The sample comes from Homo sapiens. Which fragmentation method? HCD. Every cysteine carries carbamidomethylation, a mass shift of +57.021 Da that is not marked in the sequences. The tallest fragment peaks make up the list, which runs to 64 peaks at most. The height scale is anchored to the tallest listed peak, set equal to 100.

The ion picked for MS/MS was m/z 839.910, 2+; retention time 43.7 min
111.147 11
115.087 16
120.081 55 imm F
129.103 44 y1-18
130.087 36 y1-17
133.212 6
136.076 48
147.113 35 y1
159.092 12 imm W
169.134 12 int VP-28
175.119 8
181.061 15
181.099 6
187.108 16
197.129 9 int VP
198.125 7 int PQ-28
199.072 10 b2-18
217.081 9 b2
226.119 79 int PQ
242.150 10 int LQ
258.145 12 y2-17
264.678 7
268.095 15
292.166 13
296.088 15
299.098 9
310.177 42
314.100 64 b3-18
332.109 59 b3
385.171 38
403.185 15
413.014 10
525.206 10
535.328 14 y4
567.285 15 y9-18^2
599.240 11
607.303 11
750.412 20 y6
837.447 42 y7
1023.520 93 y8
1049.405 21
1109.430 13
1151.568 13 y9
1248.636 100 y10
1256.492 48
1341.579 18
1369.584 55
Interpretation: ESDVPQWSSQFLQK - firm, 99%
Mods: none; Elemental formula: C75H111N19O25; From protein: Abasic site processing protein HMCES (HMCES, Q96FZ2); Residues: 308-321; Protein's organism: Homo sapiens; Measured neutral mass: 1677.805 Da; Residues the ladder does not order: E1-S2, S9-Q10, F11-Q13